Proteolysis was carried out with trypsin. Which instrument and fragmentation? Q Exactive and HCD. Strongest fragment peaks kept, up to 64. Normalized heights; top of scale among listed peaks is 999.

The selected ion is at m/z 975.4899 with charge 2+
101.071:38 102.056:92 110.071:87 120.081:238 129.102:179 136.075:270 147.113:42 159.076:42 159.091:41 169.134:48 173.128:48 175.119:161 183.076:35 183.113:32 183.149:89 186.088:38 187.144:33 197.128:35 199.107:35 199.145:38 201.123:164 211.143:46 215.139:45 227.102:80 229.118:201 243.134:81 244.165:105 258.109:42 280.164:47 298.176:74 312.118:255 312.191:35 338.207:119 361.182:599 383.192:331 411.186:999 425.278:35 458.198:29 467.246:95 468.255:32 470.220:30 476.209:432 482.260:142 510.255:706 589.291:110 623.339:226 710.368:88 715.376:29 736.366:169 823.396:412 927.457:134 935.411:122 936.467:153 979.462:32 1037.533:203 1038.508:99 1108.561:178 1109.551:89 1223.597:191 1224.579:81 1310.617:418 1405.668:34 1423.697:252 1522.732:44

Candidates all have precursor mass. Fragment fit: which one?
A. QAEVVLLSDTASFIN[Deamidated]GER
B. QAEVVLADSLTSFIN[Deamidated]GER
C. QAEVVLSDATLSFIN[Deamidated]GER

C fits best.

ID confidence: 99%
Fragment ions: 175.119 (y1) | 361.182 (y3) | 476.209 (y4) | 589.291 (y5) | 736.366 (y6) | 823.396 (y7) | 936.467 (y8) | 1037.533 (y9) | 1108.561 (y10) | 1223.597 (y11) | 1310.617 (y12) | 1423.697 (y13) | 458.198 (y4-H2O) | 1405.668 (y13-H2O) | 183.076 (b2-NH3) | 312.118 (b3-NH3) | 411.186 (b4-NH3) | 510.255 (b5-NH3) | 623.339 (b6-NH3) | 710.368 (b7-NH3) | 101.071 (a1) | 173.128 (int LS-CO) | 183.113 (int LS-H2O) | 187.144 (int TL-CO) | 197.128 (int TL-H2O) | 199.145 (int VV) | 201.123 (int LS) | 215.139 (int TL) | 229.118 (int EV) | 102.056 (Imm-E) | 120.081 (Imm-F)